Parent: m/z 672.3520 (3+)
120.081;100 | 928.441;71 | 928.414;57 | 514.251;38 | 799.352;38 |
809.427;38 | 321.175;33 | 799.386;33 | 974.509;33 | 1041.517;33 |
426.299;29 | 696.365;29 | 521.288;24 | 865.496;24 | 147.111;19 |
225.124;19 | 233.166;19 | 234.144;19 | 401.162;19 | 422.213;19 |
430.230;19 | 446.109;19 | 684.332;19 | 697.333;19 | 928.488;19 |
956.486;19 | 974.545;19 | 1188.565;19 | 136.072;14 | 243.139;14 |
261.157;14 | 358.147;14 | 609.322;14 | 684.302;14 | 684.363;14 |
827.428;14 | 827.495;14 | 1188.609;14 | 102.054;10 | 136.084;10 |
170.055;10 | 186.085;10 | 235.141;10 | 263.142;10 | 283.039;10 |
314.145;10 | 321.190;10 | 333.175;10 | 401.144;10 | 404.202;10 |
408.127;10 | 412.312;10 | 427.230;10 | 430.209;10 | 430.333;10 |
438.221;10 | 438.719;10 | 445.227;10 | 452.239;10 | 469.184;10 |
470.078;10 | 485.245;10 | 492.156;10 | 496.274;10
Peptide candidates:
  SPSEIVTIFIEDYVTSSK [99%]
Theoretical neutral mass: 2014.0147 Da
Precursor mass error: +9.7 ppm
Intensity explained: 48%
Backbone bonds with an ion: 12 of 17
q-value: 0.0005
Measured neutral mass: 2014.034 Da
Assigned peaks: 102.054 immonium E; 120.081 immonium F; 136.072 immonium Y; 147.111 y1; 234.144 y2; 261.157 int IF; 321.175 y3; 401.162 b4; 422.213 y4; 514.251 b5; 521.288 y5; 684.363 y6; 696.365 b7-H2O; 799.386 y7; 809.427 b8-H2O; 827.428 b8; 928.414 y8; 956.486 b9-H2O; 974.509 b9; 1041.517 y9; 1188.565 y10

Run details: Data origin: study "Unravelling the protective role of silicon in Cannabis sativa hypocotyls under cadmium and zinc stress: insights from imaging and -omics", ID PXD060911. Organism(s): Cannabis sativa. Sample conditions: material: hypocotyl; treatment: cadmium + silicon. Digestion of the proteins employed trypsin. How were the spectra acquired? On TripleTOF 6600, using CID.